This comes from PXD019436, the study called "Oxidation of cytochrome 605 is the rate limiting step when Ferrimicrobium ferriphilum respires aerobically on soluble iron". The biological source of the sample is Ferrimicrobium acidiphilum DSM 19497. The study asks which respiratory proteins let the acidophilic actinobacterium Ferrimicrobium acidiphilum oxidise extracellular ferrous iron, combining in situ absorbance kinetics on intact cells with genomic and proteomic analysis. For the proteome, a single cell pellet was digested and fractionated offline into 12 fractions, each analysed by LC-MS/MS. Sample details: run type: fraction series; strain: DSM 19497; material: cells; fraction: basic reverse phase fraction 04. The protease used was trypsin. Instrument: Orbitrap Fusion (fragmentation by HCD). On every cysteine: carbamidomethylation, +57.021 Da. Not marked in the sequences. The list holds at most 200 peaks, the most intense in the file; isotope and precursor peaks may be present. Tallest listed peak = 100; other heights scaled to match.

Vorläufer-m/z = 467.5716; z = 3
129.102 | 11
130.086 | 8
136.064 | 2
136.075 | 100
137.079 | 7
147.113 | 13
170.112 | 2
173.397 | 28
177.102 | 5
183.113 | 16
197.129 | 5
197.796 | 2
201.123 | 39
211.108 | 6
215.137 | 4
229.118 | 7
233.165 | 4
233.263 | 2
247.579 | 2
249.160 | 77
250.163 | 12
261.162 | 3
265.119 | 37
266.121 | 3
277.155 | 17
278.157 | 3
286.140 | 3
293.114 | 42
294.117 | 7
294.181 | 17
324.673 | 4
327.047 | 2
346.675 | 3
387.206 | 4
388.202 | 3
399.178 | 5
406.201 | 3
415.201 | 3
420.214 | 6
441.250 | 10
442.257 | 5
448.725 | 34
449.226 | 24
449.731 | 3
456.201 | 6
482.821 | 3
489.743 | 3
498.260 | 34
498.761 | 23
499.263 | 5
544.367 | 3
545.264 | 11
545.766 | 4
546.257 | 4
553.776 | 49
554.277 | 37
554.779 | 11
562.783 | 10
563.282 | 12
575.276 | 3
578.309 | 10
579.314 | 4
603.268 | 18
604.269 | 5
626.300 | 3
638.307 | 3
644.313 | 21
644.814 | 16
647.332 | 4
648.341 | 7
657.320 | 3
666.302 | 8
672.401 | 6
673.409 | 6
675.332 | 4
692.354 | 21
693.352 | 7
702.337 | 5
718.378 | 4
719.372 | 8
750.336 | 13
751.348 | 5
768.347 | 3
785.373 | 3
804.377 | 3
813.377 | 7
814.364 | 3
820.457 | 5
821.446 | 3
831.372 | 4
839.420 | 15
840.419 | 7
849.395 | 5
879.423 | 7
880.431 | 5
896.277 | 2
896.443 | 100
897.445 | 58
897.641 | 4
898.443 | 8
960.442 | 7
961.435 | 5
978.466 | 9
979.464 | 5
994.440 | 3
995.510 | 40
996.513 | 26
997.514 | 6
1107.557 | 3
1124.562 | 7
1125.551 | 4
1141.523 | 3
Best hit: LYEVGFNHFFK (prob. 99%)
Matched intensity: 79%
From protein: Pyruvate dehydrogenase E1 component (aceE, A0A0D8FY29)
Residues: 170-180
Organism: Ferrimicrobium acidiphilum
Neutral mass: 1399.693 Da
Peptide ends: one end was not made by the enzyme
Fragment matches:
147.113  y1
294.181  y2
441.250  y3
578.309  y4
692.354  y5
839.420  y6
420.214  y6 2+
896.443  y7
448.725  y7 2+
995.510  y8
498.260  y8 2+
1124.562  y9
562.783  y9 2+
644.313  y10 2+
277.155  b2
406.201  b3
129.102  y1-H2O
130.086  y1-NH3
675.332  y5-NH3
879.423  y7-NH3
489.743  y8-NH3 2+
553.776  y9-H2O 2+
545.264  b9-H2O 2+
249.160  a2
201.123  internal EV-CO
211.108  internal EV-H2O
229.118  internal EV
265.119  internal YE-CO
286.140  internal EVG
293.114  internal YE
399.178  internal FNH
456.201  internal GFNH
136.075  imm. Y
137.079  imm. Y isotope
250.163  a2 isotope
266.121  internal YE-CO isotope
278.157  b2 isotope
294.117  internal YE isotope
442.257  y3 isotope
449.226  y7 2+ isotope
449.731  y7 2+ 2nd isotope
498.761  y8 2+ isotope
499.263  y8 2+ 2nd isotope
545.766  b9-H2O 2+ isotope
554.277  y9-H2O 2+ isotope
554.779  y9-H2O 2+ 2nd isotope
563.282  y9 2+ isotope
579.314  y4 isotope
644.814  y10 2+ isotope
693.352  y5 isotope
840.419  y6 isotope
880.431  y7-NH3 isotope
897.445  y7 isotope
898.443  y7 2nd isotope
996.513  y8 isotope
997.514  y8 2nd isotope